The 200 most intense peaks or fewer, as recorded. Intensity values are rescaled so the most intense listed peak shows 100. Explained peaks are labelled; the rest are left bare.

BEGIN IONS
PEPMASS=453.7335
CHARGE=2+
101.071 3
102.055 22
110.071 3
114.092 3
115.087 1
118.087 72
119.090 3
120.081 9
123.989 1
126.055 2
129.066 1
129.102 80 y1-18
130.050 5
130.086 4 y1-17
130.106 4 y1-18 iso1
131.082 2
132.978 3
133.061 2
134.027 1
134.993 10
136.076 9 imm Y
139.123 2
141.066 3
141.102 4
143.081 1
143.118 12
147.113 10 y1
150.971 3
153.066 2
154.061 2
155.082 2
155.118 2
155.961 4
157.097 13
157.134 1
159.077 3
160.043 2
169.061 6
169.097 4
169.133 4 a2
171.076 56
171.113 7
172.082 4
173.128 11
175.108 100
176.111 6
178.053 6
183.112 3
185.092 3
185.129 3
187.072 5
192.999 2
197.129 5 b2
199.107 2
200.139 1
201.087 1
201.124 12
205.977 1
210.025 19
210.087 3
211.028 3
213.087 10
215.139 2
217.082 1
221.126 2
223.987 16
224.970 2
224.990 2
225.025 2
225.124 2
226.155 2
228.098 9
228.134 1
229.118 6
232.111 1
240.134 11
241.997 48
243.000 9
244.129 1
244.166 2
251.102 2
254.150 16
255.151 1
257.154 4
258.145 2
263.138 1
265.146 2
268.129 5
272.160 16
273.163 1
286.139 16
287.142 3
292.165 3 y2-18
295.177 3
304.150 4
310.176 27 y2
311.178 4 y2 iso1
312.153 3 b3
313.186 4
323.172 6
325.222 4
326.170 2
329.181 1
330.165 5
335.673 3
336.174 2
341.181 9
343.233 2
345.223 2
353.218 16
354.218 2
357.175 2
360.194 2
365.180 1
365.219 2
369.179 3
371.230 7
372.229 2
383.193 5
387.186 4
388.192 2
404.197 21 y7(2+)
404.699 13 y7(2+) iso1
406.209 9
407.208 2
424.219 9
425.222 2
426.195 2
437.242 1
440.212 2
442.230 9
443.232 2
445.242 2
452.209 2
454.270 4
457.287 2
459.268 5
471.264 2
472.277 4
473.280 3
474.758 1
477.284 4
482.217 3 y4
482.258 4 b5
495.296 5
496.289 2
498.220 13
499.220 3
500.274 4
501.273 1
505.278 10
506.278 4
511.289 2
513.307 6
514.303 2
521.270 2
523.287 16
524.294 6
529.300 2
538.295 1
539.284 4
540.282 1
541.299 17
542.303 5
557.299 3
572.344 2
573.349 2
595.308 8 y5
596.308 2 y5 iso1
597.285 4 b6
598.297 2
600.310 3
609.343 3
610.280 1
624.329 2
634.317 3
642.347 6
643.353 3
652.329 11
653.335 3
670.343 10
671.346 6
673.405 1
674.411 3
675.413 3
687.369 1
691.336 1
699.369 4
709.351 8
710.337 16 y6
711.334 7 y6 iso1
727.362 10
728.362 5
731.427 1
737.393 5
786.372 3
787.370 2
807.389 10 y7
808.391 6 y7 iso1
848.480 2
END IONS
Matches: {"VPDIGDYK": 0.90}
PTMs: none; Chemical formula: C41H63N9O14; Error: +3.3 ppm; Explained intensity: 19%; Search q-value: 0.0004; Protein match: Acetyltransferase component of pyruvate dehydrogenase complex (aceF, A0AAW9CXI1); Taxon: Burkholderia thailandensis; Observed mass: 905.452 Da; Residues whose order the peaks leave open: none

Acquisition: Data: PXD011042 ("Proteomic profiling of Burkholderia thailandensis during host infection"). The study covers Homo sapiens and Burkholderia thailandensis. Sample details: extract: total lysate (input); fraction: gel band 10. Digest: trypsin. These spectra were measured on Q Exactive.